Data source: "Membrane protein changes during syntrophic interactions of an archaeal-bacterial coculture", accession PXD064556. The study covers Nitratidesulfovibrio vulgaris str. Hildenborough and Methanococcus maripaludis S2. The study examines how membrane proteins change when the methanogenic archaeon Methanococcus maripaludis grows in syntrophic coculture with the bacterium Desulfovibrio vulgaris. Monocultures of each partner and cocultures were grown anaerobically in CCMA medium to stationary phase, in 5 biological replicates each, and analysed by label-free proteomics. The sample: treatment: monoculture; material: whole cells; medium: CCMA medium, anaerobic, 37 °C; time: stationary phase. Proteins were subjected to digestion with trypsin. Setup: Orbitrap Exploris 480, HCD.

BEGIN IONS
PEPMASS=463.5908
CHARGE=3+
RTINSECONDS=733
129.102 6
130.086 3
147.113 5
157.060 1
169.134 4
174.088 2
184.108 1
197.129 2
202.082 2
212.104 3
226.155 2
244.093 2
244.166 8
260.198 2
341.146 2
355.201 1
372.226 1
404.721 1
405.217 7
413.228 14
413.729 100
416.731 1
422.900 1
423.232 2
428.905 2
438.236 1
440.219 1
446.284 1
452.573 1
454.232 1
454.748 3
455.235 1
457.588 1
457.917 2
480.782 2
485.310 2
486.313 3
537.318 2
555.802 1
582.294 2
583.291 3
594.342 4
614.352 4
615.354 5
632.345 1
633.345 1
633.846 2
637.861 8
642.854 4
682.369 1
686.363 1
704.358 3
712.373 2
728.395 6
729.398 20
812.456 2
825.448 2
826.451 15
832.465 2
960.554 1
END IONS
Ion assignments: 129.102 = y1-H2O, 130.086 = y1-NH3, 147.113 = y1, 174.088 = a2, 202.082 = b2, 260.198 = y2, 416.731 = y6++, 446.284 = y3, 457.588 = p-H2O+++, 457.917 = p-NH3+++, 480.782 = y7++, 537.318 = y8++, 594.342 = y9++, 637.861 = y10++, 686.363 = y5-H2O, 704.358 = y5, 832.465 = y6, 960.554 = y7
Top hit: NSNIKKEEWIK (90%)
Mods: none
Calculated mass: 1387.7460 Da
Backbone bonds with an ion: 9 of 10
Protein match: Indolepyruvate oxidoreductase subunit beta 2 (iorB2, Q6LZB5)
Location: 153-163
Order taken from the database: none
Another precursor seems to contribute: VPNELQPK, charge 2, m/z 462.76; its peaks: 197.129 = b2, 244.166 = y2, 372.226 = y3, 485.310 = y4, 614.352 = y5, 728.395 = y6, 825.448 = y7